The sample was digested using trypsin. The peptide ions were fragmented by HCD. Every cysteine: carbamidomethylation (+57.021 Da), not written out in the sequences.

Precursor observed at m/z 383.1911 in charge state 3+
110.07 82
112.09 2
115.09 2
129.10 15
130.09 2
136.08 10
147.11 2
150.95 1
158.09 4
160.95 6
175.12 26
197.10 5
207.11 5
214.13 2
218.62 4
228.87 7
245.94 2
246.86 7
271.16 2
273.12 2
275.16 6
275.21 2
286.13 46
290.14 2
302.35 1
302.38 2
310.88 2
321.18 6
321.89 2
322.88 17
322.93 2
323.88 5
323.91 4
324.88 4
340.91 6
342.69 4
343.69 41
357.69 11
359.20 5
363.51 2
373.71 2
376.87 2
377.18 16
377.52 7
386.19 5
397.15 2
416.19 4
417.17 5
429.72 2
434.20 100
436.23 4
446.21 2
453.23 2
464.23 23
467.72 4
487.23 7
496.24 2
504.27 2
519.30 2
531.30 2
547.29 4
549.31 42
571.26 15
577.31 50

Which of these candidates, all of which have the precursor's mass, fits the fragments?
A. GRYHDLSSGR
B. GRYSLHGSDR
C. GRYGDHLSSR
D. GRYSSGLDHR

B fits best. Matching the b and y ions to the spectrum gives 5 for A, 14 for B, 5 for C and 6 for D.

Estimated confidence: firm, 99%
Explained peaks:
  110.07 imm. H
  112.09 imm. R-NH3
  136.08 imm. Y
  158.09 y1-NH3
  175.12 y1
  197.10 b2-NH3
  214.13 b2
  273.12 y2-NH3
  286.13 y5^2
  290.14 y2
  357.69 b6^2
  377.18 y3
  377.52 parent-NH3^3
  386.19 b7^2
  397.15 int(HGSD)
  416.19 y4-H2O
  417.17 y4-NH3
  429.72 b8^2
  434.20 y4
  436.23 a4
  446.21 b4-H2O
  464.23 b4
  467.72 y8^2
  487.23 b9^2
  549.31 a5
  571.26 y5
  577.31 b5